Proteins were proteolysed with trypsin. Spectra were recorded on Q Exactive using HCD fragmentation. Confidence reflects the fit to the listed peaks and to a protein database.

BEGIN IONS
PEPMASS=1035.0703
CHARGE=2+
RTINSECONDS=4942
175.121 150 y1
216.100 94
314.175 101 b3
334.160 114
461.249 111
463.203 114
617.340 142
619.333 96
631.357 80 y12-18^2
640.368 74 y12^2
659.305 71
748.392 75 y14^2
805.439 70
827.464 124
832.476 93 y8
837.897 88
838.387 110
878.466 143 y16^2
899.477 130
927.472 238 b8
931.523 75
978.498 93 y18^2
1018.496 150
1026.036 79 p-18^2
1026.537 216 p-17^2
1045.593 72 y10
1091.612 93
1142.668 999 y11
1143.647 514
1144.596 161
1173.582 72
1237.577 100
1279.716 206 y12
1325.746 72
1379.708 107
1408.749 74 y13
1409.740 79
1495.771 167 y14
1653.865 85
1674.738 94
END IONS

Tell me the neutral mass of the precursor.
That works out to 2068.126 Da: (m/z − 1.00728) × 2.

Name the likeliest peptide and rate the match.
LAEFLSEHPNVTLTISAAR, probability 99%

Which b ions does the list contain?
b3 and b8.